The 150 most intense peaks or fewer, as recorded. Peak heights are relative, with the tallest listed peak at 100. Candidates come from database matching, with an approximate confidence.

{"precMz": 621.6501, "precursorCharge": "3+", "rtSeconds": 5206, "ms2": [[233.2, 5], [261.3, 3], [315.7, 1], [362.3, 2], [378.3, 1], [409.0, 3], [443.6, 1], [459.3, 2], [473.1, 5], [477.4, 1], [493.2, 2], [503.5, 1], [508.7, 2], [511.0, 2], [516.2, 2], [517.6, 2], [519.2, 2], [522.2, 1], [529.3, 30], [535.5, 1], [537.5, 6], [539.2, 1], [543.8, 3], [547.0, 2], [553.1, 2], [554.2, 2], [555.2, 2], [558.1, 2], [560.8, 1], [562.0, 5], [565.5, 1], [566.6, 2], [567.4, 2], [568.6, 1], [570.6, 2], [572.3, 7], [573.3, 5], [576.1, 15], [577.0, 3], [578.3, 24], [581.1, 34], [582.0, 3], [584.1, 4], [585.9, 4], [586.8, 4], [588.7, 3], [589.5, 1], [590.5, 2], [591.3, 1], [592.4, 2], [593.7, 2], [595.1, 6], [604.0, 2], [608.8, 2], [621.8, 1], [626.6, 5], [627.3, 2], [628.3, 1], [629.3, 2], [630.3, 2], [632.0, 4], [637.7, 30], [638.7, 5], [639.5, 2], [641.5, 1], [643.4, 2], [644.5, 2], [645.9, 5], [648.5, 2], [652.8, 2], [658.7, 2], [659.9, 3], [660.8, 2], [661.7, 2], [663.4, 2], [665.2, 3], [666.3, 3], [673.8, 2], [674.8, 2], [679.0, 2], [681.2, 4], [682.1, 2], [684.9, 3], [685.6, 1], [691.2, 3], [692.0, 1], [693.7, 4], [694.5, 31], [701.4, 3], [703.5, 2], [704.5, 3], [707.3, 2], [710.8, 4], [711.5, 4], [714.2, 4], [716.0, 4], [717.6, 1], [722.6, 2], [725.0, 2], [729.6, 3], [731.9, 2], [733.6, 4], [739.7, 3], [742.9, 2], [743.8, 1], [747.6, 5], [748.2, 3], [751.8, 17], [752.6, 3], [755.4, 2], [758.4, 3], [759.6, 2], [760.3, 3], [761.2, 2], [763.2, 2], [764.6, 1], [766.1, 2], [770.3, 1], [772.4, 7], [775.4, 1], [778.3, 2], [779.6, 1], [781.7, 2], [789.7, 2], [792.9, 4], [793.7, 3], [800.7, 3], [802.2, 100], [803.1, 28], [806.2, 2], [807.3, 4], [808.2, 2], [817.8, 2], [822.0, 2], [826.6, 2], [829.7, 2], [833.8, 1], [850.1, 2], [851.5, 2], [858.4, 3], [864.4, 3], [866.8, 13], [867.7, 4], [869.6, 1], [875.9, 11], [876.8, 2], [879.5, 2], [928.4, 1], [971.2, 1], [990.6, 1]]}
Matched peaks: 630.3 (y6), 581.1 (y11 2+), 637.7 (y12 2+ +L), 751.8 (y14 2+ +DL), 802.2 (y15 2+ +T), 875.9 (y16 2+ +F), 703.5 (b6), 578.3 (y16-H2O 3+ or y16-NH3 3+), 866.8 (y16-H2O 2+ or y16-NH3 2+)
Matches: {"LFTDLLSEQADRNGAGR": "99%"}
Molecular formula: C78H127N25O28
Mass error: +0.1 ppm
Intensity explained: 34%
Backbone bonds with an ion: 6 of 16
Precursor neutral mass: 1861.928 Da
Residues whose order the peaks leave open: D4-L5, S7-D11, R12-R17

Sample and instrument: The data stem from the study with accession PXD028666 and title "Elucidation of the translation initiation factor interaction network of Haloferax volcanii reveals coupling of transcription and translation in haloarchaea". Species sampled: Haloferax volcanii. Nickel-chelating Sepharose affinity eluates dialyzed, trypsin digested, C18 desalted; nanoLC on 50 cm C18 column, Orbitrap Velos Pro, data-dependent CID or HCD MS/MS; Proteome Discoverer SEQUEST search. Sample details: material: cytoplasmic extract, nickel affinity eluate; extract: His6-tag co-affinity isolation, tryptic digest. Protease used: trypsin. These are CID spectra acquired on LTQ Orbitrap Velos. Fragment masses are of low resolution, good to about 0.5 m/z.